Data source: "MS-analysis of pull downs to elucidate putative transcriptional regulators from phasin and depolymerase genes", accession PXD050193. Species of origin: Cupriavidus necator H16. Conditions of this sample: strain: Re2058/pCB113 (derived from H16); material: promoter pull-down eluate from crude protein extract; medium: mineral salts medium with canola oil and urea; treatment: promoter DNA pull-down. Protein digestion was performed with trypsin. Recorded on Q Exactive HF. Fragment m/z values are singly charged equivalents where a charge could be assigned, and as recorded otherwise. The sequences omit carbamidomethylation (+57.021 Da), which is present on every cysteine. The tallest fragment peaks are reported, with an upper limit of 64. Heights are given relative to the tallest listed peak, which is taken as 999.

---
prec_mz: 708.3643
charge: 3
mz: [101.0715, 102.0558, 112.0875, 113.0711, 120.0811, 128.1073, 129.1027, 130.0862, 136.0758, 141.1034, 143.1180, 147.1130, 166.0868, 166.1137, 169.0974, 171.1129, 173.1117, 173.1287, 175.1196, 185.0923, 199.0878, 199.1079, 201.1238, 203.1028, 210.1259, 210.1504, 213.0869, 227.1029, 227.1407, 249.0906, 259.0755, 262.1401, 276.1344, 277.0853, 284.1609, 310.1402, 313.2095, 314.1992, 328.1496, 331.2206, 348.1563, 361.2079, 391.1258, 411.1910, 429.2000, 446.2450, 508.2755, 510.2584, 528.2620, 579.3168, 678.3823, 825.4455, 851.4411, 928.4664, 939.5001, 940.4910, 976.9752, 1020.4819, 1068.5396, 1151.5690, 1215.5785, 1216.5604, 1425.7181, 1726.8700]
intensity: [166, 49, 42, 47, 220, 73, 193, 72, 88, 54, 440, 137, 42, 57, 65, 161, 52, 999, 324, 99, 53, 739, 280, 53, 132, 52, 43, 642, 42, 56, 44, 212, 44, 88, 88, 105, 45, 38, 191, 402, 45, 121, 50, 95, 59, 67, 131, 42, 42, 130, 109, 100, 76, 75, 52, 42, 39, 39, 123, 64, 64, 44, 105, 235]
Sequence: VAPETTVLFQADYLEDRR (prob. 90%)
Elemental formula: C94H147N25O31 | Theoretical neutral mass: 2122.0695 Da | Matched intensity: 35% | Backbone bonds with an ion: 8 of 17 | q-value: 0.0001
Annotated peaks:
- 101.0715: immonium Q
- 102.0558: immonium E
- 112.0875: immonium R-NH3
- 120.0811: immonium F
- 136.0758: immonium Y
- 143.1180: a2
- 166.1137: y2 2+
- 171.1129: b2
- 175.1196: y1
- 310.1402: internal PET-H2O
- 313.2095: y2-H2O
- 314.1992: y2-NH3
- 328.1496: internal PET
- 331.2206: y2
- 429.2000: internal PETT
- 446.2450: y3
- 510.2584: y8-H2O 2+
- 851.4411: y6
- 928.4664: y15 2+
- 976.9752: y16 2+
- 1020.4819: y8-NH3
- 1425.7181: y11
- 1726.8700: y14